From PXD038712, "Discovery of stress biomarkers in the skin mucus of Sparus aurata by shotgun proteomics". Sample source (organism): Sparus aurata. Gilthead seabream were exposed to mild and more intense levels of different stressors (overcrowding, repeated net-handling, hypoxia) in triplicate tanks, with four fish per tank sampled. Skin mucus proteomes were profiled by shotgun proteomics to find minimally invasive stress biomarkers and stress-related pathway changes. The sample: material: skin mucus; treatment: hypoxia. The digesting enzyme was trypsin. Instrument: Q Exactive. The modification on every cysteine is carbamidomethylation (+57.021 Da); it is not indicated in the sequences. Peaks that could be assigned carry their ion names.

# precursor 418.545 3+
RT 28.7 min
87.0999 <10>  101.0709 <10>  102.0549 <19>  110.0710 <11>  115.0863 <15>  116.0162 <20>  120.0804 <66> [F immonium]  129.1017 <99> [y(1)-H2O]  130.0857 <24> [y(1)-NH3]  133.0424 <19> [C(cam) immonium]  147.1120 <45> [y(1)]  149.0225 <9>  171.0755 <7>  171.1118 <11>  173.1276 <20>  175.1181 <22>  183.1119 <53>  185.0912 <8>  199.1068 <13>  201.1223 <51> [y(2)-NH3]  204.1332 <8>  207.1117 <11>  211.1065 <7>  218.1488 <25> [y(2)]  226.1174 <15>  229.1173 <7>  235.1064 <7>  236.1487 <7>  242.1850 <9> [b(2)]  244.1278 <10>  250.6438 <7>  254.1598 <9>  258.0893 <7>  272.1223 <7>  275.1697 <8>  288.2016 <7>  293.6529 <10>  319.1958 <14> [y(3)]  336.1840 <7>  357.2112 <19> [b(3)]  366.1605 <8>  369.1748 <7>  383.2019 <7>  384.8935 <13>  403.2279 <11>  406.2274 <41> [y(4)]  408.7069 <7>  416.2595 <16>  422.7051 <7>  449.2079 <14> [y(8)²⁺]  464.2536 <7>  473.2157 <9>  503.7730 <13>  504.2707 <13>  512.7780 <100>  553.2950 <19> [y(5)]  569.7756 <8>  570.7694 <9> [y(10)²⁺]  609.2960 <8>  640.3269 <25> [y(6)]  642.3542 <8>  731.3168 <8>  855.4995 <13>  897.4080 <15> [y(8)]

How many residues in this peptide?
The peptide has 11 residues.

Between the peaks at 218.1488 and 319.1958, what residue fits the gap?
Observed difference: 101.0470. Matching residue: threonine (T). Residue mass: 101.0477.

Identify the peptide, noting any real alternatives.
LKDPCSFSTAK
Probability: 0.99
Also possible: none

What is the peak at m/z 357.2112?
m/z 357.2112, ion b(3), the first 3 residues (LKD), charge 1+.